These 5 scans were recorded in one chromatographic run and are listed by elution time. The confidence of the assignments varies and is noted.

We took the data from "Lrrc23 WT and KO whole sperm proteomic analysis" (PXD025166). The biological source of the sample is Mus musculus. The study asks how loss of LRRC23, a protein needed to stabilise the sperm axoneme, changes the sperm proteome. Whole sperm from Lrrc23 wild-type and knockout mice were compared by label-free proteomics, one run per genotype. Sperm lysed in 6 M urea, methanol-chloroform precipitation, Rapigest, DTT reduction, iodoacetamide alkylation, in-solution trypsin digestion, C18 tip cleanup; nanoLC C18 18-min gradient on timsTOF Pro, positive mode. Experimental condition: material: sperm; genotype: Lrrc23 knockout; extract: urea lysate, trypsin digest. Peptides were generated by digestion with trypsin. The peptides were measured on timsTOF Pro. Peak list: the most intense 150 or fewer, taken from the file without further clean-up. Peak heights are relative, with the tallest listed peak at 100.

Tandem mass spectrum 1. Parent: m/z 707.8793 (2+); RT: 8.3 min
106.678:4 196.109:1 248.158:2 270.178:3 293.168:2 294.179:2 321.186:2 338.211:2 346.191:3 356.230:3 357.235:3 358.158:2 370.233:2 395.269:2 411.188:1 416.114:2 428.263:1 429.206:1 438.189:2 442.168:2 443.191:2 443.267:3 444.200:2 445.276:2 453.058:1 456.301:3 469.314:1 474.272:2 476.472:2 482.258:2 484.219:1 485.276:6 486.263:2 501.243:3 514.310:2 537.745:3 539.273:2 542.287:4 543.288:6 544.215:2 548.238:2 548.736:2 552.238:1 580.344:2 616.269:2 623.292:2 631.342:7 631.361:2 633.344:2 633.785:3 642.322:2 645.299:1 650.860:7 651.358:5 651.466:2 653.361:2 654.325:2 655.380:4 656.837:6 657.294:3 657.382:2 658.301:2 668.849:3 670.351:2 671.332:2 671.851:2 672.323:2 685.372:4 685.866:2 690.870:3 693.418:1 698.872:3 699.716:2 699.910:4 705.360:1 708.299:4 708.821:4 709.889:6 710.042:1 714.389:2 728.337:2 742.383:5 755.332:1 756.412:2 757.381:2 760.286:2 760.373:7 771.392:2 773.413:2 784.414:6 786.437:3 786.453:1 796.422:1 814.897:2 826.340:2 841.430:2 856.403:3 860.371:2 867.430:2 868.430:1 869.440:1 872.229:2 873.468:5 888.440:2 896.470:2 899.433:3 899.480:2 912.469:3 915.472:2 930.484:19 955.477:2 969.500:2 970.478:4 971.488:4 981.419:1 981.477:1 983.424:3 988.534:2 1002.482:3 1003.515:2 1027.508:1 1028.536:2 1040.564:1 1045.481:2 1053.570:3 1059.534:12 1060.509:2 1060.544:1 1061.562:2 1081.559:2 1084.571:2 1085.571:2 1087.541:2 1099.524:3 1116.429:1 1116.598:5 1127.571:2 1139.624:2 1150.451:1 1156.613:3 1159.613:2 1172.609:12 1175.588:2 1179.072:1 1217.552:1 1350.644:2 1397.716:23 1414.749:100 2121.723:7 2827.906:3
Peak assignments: nothing assigned
Call: no peptide assigned

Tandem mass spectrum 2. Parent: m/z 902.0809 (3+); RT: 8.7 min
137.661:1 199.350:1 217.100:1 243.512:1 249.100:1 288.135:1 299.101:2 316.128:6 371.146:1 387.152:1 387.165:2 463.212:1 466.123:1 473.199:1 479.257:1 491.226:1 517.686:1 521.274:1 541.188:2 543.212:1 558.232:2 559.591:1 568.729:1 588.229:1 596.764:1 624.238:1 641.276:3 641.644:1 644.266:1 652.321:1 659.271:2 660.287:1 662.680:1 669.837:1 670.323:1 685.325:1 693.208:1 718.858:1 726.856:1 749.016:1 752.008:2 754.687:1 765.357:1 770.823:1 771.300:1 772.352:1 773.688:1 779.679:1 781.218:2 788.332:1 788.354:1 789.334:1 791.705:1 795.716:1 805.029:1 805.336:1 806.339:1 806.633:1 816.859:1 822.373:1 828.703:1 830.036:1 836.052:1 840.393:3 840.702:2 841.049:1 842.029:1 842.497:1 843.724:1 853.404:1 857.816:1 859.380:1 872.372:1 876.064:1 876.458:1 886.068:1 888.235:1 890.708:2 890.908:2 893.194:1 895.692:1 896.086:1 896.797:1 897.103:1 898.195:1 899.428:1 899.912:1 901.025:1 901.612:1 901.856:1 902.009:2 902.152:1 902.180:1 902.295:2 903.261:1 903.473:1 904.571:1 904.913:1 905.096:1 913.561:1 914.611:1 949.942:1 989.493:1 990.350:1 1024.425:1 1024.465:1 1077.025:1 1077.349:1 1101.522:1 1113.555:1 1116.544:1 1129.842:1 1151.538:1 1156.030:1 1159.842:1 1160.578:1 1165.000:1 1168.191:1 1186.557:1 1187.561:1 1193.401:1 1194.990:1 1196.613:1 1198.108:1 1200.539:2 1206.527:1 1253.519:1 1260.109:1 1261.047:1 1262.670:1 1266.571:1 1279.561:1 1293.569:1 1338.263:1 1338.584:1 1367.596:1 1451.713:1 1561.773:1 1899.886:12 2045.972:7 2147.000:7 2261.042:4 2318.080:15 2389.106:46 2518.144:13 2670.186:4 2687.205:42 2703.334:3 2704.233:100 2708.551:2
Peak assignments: 765.36 [y6], 1451.71 [y12], 899.43 [y15++], 949.94 [y16++], 2045.97 [y17], 2147.00 [y18], 2261.04 [y19], 2318.08 [y20], 2389.11 [y21], 2518.14 [y22], 316.13 [b2], 387.17 [b3], 558.23 [b5], 659.27 [b6], 806.34 [b7], 1253.52 [b11], 816.86 [b14++], 1279.56 [b22++], 890.91 [y15-NH3++], 1186.56 [y21-NH3++], 641.28 [b6-H2O], 788.33 [b7-H2O], 1206.53 [b21-NH3++], 288.14 [a2], 896.09 [p-H2O+++], 2704.23 [p], 479.26 [int(VLHE)]
Call: WEAGNTFTC(+57.02)SVLHEGLHNHHTEK - probable, 90%

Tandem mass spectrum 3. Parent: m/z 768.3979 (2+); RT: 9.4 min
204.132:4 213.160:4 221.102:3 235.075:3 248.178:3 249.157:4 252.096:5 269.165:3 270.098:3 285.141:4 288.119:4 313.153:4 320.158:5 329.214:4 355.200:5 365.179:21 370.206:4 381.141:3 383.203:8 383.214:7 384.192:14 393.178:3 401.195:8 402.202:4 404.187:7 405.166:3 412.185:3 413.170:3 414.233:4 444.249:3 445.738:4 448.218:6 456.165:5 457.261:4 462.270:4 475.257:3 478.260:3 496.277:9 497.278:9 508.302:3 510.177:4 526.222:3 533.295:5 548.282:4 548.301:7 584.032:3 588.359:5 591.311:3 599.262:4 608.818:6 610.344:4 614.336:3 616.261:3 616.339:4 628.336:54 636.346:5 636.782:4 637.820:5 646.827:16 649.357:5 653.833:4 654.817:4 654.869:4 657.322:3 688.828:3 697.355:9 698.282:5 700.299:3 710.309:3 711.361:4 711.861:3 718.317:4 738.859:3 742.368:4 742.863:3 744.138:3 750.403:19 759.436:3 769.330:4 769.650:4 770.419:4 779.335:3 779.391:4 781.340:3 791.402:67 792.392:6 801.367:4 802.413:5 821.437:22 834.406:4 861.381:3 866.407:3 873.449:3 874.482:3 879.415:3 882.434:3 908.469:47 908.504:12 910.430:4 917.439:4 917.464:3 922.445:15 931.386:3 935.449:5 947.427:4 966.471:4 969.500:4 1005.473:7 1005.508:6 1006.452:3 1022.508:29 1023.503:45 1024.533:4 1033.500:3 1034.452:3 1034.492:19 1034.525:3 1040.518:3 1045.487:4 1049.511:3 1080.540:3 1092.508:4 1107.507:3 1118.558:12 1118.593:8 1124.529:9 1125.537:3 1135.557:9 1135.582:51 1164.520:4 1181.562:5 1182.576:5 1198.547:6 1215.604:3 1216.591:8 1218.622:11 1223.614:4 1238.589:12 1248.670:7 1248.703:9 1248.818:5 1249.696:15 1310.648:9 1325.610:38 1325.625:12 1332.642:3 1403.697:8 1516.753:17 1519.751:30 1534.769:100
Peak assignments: 548.30 [y5], 649.36 [y6], 750.40 [y7], 821.44 [y8], 908.47 [y9], 1022.51 [y10], 1135.58 [y11], 1248.67 [y12], 288.12 [b2], 401.20 [b3], 628.34 [b5], 444.25 [y4-NH3], 445.74 [y9-H2O++], 1005.47 [y10-NH3], 1118.56 [y11-NH3], 616.34 [y12-NH3++], 496.28 [b4-H2O], 697.36 [b6-H2O], 402.20 [b3 isotope]
Call: (+57.02)-ETLLNSATTSLNSK - possible, 60% or E(+57.02)TLLNSATTSLNSK - unlikely, 10% or other - unlikely, 30%
Localization is not certain.

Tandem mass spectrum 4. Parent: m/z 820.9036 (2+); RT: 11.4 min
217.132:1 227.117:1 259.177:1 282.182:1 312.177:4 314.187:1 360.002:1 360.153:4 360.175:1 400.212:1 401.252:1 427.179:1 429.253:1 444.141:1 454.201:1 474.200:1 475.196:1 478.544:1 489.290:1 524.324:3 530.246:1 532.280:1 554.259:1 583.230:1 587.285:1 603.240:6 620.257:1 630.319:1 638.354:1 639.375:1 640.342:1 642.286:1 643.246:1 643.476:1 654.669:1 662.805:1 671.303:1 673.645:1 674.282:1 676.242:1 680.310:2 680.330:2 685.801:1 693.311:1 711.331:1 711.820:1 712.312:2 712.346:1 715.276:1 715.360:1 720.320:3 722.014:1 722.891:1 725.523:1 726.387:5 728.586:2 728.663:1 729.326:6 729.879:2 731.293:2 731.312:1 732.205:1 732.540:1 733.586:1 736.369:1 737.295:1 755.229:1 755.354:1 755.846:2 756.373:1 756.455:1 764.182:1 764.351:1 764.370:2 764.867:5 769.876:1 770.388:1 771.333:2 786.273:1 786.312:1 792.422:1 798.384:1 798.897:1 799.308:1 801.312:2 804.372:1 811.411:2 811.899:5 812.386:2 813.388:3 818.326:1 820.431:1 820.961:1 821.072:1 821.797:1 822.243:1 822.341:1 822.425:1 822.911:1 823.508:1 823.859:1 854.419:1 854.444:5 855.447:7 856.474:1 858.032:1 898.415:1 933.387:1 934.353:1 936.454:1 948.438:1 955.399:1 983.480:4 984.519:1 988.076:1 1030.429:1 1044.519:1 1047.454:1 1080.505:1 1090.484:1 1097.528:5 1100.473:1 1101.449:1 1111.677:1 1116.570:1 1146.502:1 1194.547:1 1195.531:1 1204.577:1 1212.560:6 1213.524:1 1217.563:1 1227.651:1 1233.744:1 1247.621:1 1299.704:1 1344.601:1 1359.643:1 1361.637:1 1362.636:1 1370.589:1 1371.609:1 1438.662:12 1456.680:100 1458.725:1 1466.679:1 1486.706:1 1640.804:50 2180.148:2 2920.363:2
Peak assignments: 312.18 [y2], 524.32 [y4], 726.39 [y6], 854.44 [y7], 983.48 [y8], 1097.53 [y9], 1212.56 [y10], 1359.64 [y11], 680.31 [y11++], 1456.68 [y12], 764.37 [y13++], 282.18 [b3], 429.25 [b4], 1466.68 [b13], 1080.51 [y9-NH3], 1194.55 [y10-H2O], 1195.53 [y10-NH3], 671.30 [y11-H2O++], 1438.66 [y12-H2O], 720.32 [y12-NH3++], 755.35 [y13-H2O++], 755.85 [y13-NH3++], 1213.52 [b11-NH3], 401.25 [a4], 811.90 [p-H2O++], 812.39 [p-NH3++], 1640.80 [p], 360.15 [int(PFD)], 474.20 [int(PFDN)], 603.24 [int(PFDNE)], 731.29 [int(PFDNEQ)]
Call: LAPFDNEQSDLVHR - confident, 99%

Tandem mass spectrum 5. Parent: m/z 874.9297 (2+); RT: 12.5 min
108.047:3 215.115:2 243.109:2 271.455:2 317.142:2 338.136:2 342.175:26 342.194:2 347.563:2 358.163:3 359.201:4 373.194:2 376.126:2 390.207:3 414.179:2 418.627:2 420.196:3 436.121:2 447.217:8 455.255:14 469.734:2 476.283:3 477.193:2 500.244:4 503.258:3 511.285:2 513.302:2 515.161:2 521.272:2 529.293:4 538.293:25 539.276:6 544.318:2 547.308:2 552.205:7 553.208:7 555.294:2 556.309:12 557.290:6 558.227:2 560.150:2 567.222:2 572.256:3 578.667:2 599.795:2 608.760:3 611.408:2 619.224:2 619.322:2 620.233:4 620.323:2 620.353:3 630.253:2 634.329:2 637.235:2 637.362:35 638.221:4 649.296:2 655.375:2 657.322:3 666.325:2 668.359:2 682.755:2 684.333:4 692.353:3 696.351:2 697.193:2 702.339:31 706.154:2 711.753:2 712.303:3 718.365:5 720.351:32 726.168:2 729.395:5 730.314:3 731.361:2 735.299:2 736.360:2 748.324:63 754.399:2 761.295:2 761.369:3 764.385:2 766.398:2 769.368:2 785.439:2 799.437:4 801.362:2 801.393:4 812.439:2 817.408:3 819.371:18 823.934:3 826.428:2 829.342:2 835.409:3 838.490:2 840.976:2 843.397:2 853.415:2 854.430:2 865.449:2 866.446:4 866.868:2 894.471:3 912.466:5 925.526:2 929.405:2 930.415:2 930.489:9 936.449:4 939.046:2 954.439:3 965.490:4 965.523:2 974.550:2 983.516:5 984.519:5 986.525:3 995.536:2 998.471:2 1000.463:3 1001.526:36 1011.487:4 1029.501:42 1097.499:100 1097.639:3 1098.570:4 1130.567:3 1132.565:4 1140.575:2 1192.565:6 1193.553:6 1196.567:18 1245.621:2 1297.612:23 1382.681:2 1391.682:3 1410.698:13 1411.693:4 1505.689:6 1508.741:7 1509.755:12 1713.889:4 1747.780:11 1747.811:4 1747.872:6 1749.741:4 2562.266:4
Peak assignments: 552.21 [y6], 748.32 [y8], 819.37 [y9], 1029.50 [y11], 1192.57 [y12], 557.29 [b6], 720.35 [b7], 817.41 [b8], 930.49 [b9], 1001.53 [b10], 1098.57 [b11], 317.14 [y4-H2O], 730.31 [y8-H2O], 801.36 [y9-H2O], 1011.49 [y11-H2O], 539.28 [b6-H2O], 702.34 [b7-H2O], 912.47 [b9-H2O], 983.52 [b10-H2O], 529.29 [a6], 376.13 [int(C(+57.02)GGT)], 414.18 [int(PVC(+57.02)G)], 984.52 [b10-H2O isotope]
Call: TTAPSVYPLAPVC(+57.02)GGTTG - probable, 90%